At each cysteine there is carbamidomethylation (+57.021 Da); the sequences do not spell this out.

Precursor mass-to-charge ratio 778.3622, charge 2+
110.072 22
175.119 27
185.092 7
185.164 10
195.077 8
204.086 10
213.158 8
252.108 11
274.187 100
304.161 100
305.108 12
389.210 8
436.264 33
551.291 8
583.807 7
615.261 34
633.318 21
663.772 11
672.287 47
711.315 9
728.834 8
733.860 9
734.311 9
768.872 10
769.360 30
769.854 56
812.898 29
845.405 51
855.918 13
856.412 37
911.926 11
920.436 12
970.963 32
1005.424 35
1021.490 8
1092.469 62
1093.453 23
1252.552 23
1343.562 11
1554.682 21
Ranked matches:
1. VINHSCPDTIDER - 99%
PTMs: only the fixed ones; Molecular formula: C63H102N20O24S; Precursor mass error: +0.1 ppm; Share of listed intensity explained: 59%; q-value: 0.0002; Taxon: Psylliodes chrysocephalus; Precursor neutral mass: 1554.710 Da; Order taken from the database: P7-D8, T9-D11
Fragment annotation: 110.072 imm. H, 175.119 y1, 185.164 a2, 213.158 b2, 252.108 internal NH, 304.161 y2, 551.291 b5, 615.261 y10++, 633.318 y5, 663.772 y11-NH3++, 672.287 y11++, 711.315 b6, 728.834 y12++, 769.360 precursor-H2O++, 769.854 precursor-NH3++, 845.405 y7, 1005.424 y8, 1092.469 y9, 1252.552 b11, 1343.562 y11

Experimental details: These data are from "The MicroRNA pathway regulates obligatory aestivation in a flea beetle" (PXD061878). Sample: Psylliodes chrysocephalus. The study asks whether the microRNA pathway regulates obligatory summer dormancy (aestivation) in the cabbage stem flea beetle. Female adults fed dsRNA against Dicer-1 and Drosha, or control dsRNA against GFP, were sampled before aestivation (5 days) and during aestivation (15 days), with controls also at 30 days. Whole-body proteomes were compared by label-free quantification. Sample conditions: material: whole body, adult females (pool of 4). The peptides come from proteins digested with trypsin. How were the spectra acquired? On Q Exactive, using HCD.